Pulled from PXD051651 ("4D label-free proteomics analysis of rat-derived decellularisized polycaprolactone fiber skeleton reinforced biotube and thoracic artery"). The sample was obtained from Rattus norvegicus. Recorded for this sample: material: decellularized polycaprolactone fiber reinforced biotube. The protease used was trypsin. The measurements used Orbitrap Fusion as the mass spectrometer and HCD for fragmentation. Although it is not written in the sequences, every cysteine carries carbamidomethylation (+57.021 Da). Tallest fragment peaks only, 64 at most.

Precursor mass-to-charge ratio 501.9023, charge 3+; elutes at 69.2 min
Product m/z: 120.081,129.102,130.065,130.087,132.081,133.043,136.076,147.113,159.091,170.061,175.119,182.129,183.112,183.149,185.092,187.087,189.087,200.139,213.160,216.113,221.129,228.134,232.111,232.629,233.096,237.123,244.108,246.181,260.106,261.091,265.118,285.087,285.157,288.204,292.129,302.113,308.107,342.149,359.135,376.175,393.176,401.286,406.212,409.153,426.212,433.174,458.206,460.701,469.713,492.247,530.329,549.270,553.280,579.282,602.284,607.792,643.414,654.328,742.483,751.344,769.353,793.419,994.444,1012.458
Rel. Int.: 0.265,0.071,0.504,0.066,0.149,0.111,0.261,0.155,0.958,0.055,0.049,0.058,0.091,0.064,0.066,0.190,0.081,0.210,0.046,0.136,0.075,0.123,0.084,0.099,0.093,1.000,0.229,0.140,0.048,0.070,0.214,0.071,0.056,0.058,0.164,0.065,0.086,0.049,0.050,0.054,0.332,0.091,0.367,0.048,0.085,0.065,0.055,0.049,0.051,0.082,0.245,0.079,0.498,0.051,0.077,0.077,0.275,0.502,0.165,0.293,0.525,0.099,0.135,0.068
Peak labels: y1 (147.113), y2 (246.181), y3 (406.212), y4 (553.280), y5 (654.328), y6 (769.353), y8 (1012.458), b2 (265.118), b3 (393.176), b4 (492.247), b5 (549.270), y1-18 (129.102), y1-17 (130.087), y6-18 (751.344), y6-18(2+) (376.175), y7-17(2+) (469.713), y8-18 (994.444), a2 (237.123), internal-QV-28 (200.139), internal-GW-28 (216.113), internal-QV (228.134), internal-CV-28 (232.111), internal-GW (244.108), internal-CV (260.106), internal-QVG (285.157), internal-YQ (292.129), internal-WD (302.113), internal-FC (308.107), internal-GWD (359.135), internal-TFC (409.153), internal-VGWD (458.206), F immonium (120.081), C(cam) immonium (133.043), Y immonium (136.076), W immonium (159.091)
Top candidate: TYQVGWDTFCVK - 99%
Chemical formula: C69H98N16O20S
Calculated monoisotopic mass: 1502.6864 Da
Precursor error: -0.9 ppm
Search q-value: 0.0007
Taxon: Rattus norvegicus
Residues whose order the peaks leave open: T1-Y2